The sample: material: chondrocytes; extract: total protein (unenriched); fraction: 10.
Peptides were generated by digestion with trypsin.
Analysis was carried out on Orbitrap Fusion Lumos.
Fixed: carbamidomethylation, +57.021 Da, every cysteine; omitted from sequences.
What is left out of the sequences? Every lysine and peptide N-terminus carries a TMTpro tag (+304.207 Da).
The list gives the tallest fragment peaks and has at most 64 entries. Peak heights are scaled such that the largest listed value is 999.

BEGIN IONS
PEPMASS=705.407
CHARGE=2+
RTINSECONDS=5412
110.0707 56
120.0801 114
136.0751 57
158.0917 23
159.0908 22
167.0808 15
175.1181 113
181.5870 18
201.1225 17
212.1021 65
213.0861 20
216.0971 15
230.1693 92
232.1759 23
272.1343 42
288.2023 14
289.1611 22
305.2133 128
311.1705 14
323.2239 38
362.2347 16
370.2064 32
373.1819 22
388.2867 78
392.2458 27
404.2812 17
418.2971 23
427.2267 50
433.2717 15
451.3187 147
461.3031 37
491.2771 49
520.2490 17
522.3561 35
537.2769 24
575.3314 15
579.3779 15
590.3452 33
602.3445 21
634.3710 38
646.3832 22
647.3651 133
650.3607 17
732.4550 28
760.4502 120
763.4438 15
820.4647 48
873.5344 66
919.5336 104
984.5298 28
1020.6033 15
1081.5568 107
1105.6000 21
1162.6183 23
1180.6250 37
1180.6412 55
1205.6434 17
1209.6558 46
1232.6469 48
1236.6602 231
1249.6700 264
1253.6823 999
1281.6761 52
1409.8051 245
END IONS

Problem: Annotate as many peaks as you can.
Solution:
mz,ion
175.1181,y1
289.1611,y2
537.2769,y4
650.3607,y5
763.4438,y6
820.4647,y7
919.5336,y8
362.2347,b1
491.2771,b2
590.3452,b3
647.3651,b4
760.4502,b5
873.5344,b6
1020.6033,b7
158.0917,y1-17
272.1343,y2-17
373.1819,y3-17
520.2490,y4-17
732.4550,a5
1409.8051,precursor
120.0801,imm(F)
305.2133,cleaved tag

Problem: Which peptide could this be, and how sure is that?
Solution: GEVGLLFTNR (very high)

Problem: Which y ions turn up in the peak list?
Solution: y1, y2, y4, y5, y6, y7 and y8.

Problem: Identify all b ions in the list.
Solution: b1, b2, b3, b4, b5, b6 and b7.

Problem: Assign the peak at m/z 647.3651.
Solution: It is b4 at m/z 647.3651: the first 4 residues (GEVG), charge 1+.

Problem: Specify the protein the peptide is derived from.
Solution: mRNA turnover protein 4 homolog (Mrto4, Q9D0I8), residues 98 to 107 (other genes whose proteins hold it: 1).